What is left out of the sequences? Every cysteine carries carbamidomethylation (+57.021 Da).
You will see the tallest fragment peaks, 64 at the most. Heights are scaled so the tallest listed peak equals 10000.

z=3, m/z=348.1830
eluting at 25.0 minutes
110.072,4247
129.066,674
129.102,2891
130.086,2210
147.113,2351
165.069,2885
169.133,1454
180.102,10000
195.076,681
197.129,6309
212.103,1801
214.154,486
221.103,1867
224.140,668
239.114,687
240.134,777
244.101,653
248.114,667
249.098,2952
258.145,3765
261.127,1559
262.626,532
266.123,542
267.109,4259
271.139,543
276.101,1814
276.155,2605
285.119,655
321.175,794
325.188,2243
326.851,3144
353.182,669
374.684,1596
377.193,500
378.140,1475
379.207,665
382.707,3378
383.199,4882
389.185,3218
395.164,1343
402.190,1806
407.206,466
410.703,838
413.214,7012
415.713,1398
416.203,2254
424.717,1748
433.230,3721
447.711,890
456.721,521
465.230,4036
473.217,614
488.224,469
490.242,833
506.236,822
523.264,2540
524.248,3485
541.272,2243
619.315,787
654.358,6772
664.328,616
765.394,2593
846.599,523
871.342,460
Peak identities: 147.113 (y1 +K), 276.155 (y2 +E), 413.214 (y3 +H), 541.272 (y4 +Q), 271.139 (y4 2+), 654.358 (y5 +L), 465.230 (y7 2+ +M[+15.9949]Q), 261.127 (b2 +LM[+15.9949]), 389.185 (b3 +Q), 129.102 (y1-H2O), 130.086 (y1-NH3), 258.145 (y2-H2O), 523.264 (y4-H2O), 524.248 (y4-NH3), 262.626 (y4-NH3 2+), 765.394 (y6-NH3), 382.707 (y6-H2O 2+), 383.199 (y6-NH3 2+), 433.230 (y7-CH4SO 2+), 197.129 (b2-CH4SO), 325.188 (b3-CH4SO), 326.851 (precursor-CH4SO 3+), 239.114 (int(HE-CO)), 249.098 (int(HE-H2O)), 266.123 (int(QH)), 267.109 (int(HE)), 276.101 (int(M[+15.9949]Q)), 379.207 (int(LQH)), 395.164 (int(QHE)), 110.072 (immonium H)
Proposed peptide: LM[+15.9949]QLQHEK
Conf.: 0.99
Modified residues: oxidation on M2 | Molecular formula: C44H75N13O14S | Theoretical neutral mass: 1041.5277 Da | Error: -0.5 ppm | Share of listed intensity explained: 67% | Cleavages seen: 7 of 7 | Taxon: Homo sapiens | Observed mass: 1041.527 Da | Order taken from the database: none

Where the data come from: The sample is from Homo sapiens. Protein cleavage by trypsin. Dissociation method: HCD.